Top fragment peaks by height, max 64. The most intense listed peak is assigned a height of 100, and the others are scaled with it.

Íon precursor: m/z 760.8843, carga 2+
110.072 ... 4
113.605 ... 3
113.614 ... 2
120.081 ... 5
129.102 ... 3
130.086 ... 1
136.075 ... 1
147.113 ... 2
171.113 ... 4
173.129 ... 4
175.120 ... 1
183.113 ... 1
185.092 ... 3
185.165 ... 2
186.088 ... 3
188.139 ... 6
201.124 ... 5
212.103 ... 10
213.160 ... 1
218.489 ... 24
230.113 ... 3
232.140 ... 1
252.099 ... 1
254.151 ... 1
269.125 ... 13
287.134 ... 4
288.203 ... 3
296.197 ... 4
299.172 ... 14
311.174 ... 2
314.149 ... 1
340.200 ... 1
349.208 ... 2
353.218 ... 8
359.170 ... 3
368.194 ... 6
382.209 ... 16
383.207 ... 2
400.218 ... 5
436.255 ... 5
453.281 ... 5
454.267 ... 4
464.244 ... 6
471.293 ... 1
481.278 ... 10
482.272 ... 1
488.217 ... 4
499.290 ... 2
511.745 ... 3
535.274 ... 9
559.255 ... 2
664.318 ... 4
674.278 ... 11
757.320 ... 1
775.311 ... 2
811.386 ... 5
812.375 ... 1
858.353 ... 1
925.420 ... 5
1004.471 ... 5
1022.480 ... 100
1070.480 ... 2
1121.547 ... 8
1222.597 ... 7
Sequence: LGQTVPNFEADTTK
Estimated confidence: 0.99
Alternative assignments: nothing close
Mods: none
Formula: C66H105N17O24
Precursor error: +1.5 ppm
Explained intensity: 72%
Backbone bonds with an ion: 10 of 13
Neutral mass: 1519.754 Da
Peak labels: 120.081 = immonium F; 129.102 = y1-H2O; 130.086 = y1-NH3; 147.113 = y1; 171.113 = b2; 173.129 = int TV-CO; 183.113 = int TV-H2O; 186.088 = int GQ; 201.124 = int TV; 212.103 = int PN; 230.113 = int QT; 269.125 = int GQT-H2O; 287.134 = int GQT; 299.172 = b3; 311.174 = int VPN; 349.208 = y3; 359.170 = int PNF; 382.209 = b4-H2O; 400.218 = b4; 471.293 = a5; 481.278 = b5-H2O; 488.217 = int PNFE; 499.290 = b5; 511.745 = y9++; 535.274 = y5; 559.255 = int PNFEA; 664.318 = y6; 674.278 = int PNFEAD; 811.386 = y7; 925.420 = y8; 1004.471 = y9-H2O; 1022.480 = y9; 1121.547 = y10; 1222.597 = y11

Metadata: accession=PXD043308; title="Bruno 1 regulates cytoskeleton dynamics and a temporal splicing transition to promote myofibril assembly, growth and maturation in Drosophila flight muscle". The sample under study is from Drosophila melanogaster. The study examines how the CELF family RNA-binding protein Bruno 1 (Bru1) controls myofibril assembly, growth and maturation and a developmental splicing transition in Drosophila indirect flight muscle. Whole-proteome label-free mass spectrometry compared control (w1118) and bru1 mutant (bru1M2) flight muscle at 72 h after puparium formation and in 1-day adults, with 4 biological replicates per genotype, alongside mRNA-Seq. Sample details: material: flight muscle. Digestion was done with trypsin. Fragmentation was carried out by HCD, with Q Exactive HF as the instrument.